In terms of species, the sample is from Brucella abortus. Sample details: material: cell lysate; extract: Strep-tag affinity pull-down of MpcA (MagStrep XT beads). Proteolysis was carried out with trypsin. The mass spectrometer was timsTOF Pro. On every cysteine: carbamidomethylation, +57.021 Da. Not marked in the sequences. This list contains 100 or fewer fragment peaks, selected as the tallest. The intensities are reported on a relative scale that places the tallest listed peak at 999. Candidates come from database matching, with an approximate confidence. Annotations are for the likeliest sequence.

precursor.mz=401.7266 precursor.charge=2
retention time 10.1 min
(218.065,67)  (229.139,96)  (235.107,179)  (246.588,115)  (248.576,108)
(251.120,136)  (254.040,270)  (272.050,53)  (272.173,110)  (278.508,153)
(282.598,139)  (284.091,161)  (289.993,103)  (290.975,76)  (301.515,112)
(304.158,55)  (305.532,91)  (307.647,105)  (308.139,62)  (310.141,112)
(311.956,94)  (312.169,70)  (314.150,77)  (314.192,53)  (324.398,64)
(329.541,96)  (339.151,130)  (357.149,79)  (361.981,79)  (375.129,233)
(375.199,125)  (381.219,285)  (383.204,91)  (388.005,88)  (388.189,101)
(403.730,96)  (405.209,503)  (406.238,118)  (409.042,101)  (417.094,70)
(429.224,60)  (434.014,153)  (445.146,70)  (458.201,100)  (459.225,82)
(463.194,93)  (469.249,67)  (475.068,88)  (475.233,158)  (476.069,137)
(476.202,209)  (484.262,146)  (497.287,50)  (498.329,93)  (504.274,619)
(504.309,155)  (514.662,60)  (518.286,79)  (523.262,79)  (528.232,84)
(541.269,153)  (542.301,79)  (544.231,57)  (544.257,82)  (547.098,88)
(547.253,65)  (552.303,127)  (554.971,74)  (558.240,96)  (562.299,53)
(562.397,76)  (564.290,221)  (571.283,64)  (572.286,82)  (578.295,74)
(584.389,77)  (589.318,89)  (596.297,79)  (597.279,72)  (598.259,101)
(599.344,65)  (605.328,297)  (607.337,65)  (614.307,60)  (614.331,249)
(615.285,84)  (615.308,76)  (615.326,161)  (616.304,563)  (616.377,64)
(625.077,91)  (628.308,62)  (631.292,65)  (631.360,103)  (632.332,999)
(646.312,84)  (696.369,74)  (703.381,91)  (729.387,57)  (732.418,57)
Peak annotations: 304.16: y2, 381.22: b4-NH3, 388.19: y3-NH3, 405.21: y3, 504.27: y4, 614.33: y5-H2O, 615.31: y5-NH3, 632.33: y5
What it could be:
  AVQVTER [fairly high]
Mods: none
Elemental formula: C33H59N11O12
Theoretical neutral mass: 801.4345 Da
Precursor error: +5.2 ppm
Explained intensity: 23%
Cleavages seen: 4 of 6
Protein: Vitamin B12-dependent ribonucleotide reductase (BruAb1_1048, Q57D87)
Residues: 952-958
Taxon: Brucella abortus
Neutral mass: 801.439 Da
Order not shown by the fragments: A1-V2, E6-R7